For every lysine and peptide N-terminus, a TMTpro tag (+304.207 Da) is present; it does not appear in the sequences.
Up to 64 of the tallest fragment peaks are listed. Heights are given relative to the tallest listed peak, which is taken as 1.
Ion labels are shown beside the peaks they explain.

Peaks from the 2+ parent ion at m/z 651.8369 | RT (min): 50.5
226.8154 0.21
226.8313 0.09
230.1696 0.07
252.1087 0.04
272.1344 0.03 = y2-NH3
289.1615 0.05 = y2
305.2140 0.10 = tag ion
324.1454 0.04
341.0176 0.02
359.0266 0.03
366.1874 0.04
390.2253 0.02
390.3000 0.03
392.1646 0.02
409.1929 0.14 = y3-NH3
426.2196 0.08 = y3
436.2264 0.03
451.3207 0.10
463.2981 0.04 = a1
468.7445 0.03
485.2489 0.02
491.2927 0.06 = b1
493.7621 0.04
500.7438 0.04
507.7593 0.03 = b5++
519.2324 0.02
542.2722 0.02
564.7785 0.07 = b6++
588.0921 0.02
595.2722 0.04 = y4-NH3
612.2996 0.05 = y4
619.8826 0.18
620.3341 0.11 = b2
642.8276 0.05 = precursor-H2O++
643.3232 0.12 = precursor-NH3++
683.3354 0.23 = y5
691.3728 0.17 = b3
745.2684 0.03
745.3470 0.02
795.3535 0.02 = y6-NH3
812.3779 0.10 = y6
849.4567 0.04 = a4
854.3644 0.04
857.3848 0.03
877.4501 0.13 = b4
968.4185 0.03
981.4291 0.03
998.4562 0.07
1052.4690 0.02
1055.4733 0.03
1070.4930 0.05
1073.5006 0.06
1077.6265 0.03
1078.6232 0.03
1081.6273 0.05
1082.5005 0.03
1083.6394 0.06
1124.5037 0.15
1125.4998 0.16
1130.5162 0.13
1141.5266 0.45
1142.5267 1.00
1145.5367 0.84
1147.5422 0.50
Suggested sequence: WEAWHNR (99%)
Formula: C54[13C]7H84N16[15N]2O14
Calculated mass: 1301.6590 Da
Bond coverage: 6 of 6
Protein: Uncharacterized protein (Bd1956, Q6MLQ1)
Protein positions: 34-40
Order taken from the database: none

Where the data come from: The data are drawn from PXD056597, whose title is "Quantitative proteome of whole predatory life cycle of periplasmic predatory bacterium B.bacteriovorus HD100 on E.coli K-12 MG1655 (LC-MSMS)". Species of origin: Bdellovibrio bacteriovorus HD100. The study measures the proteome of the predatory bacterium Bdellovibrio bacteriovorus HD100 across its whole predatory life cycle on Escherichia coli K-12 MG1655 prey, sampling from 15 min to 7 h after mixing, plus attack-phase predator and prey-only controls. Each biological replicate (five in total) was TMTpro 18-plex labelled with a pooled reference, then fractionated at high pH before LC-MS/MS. Sample details: strain: HD100 and K-12 MG1655; material: cell pellet; genotype: wild type; medium: Ca/HEPES buffer. The proteins were cleaved with trypsin. Instrument | Orbitrap Fusion Lumos.